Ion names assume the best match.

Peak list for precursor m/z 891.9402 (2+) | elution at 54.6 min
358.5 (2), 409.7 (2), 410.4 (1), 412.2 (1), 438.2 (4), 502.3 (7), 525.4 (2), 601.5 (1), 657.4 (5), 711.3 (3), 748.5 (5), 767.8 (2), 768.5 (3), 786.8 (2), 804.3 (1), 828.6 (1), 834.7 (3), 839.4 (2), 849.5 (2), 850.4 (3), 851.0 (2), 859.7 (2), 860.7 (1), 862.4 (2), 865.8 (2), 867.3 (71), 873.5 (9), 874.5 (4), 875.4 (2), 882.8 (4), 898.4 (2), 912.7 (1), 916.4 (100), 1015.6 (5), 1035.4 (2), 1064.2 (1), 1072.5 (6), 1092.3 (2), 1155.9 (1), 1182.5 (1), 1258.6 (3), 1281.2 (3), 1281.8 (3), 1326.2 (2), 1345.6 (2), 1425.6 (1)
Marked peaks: 502.3 [y(6)] | 748.5 [y(8)] | 916.4 [y(10)] | 1015.6 [y(11)] | 1072.5 [y(12)] | 1258.6 [y(14)] | 1345.6 [y(15)] | 786.8 [y(17)++] | 438.2 [b(4)] | 711.3 [b(7)] | 768.5 [b(8)] | 867.3 [b(9)] | 1035.4 [b(11)] | 1182.5 [b(12)] | 1281.8 [b(13)] | 1425.6 [b(15)] | 850.4 [b(9)-NH3] | 839.4 [a(9)]
Rank 1: [Gln->pyro-Glu]-QVNISGEGVPAM[Oxidation]VGSGPGK 99%
PTMs: cyclisation to pyroglutamate on the N-terminus and oxidation on M12; Calculated monoisotopic mass: 1781.8618 Da; Explained intensity: 78%; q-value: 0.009; Precursor neutral mass: 1781.866 Da

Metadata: The sample was sourced from Methanomassiliicoccus luminyensis B10. The study compares the proteome of the hydrogen-dependent methylotrophic methanogen Methanomassiliicoccus luminyensis grown on different methyl substrates (methanol, methanol plus acetate, methanol plus trimethylamine, trimethylamine alone) in triplicate cultures. It examines methyltransferases, energy conservation complexes and pyrrolysine utilization, including amber codon readthrough. Experimental condition: strain: B10 (DSM 25720); material: cell pellet; medium: Mpt1 medium with 16.7 mM trimethylamine; setting: anoxic batch culture, H2/CO2 80:20, 37 °C, dark; time: early exponential growth phase; extract: whole-cell protein, SDS-PAGE in-gel digest. Proteins were digested with trypsin. MS/MS on LTQ Orbitrap, fragmentation by CID. Fragment masses are of low resolution, good to about 0.5 m/z.